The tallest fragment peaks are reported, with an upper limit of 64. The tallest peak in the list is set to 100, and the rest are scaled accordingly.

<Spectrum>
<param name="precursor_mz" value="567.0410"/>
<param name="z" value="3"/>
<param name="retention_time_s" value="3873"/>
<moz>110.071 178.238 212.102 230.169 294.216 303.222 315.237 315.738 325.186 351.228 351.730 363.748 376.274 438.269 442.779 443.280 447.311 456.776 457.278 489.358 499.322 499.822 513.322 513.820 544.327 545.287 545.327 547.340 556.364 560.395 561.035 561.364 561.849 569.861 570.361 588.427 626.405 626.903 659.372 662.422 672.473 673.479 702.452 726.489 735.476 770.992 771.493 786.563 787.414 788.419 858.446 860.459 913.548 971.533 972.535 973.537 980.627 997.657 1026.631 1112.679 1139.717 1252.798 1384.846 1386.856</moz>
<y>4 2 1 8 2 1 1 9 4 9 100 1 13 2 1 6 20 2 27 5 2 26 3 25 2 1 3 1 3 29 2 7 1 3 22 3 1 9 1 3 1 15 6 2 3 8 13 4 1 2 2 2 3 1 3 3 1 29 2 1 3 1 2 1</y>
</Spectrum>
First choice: [TMT6plex]-K[TMT6plex]DPNIIIAK[TMT6plex], probability 99%
Mods: a TMT 6/10/11-plex tag on the N-terminus, a TMT 6/10/11-plex tag on K1 and a TMT 6/10/11-plex tag on K9
Elemental formula: C70[13C]12H142N15[15N]3O19
Error: -0.0 ppm
Backbone bonds with an ion: 7 of 8
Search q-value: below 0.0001
Taxon: Felis catus
Precursor neutral mass: 1698.101 Da
Order taken from the database: P3-N4
Labelled peaks: internal PN at 212.102, tag ion at 230.169, b1 2+ at 294.216, internal PNI at 325.186, b2 2+ at 351.730, y1 at 376.274, internal PNII at 438.269, y2 at 447.311, b4 2+ at 457.278, b5 2+ at 513.820, y3 at 560.395, prec-H2O 3+ at 561.035, prec-NH3 3+ at 561.364, b6-NH3 2+ at 561.849, b6 2+ at 570.361, b7 2+ at 626.903, b8 2+ at 662.422, y4 at 673.479, b2 at 702.452, y5 at 786.563, b4 at 913.548, y7-NH3 at 980.627, y7 at 997.657, b5 at 1026.631, y8 at 1112.679, b6 at 1139.717, b7 at 1252.798
Another precursor seems to contribute: [TMT6plex]-GSGNLEAIHVIK[TMT6plex] (3+), giving y2 at 489.358, b4 at 545.287, y3 at 588.427, b6 at 787.414, b7 at 858.446, b8 at 971.533

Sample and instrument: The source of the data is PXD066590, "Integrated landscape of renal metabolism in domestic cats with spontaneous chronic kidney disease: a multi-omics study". The sample originates from Felis catus. Recorded for this sample: material: kidney cortex. Peptides were generated by digestion with trypsin. Spectra were acquired on Orbitrap Fusion Lumos.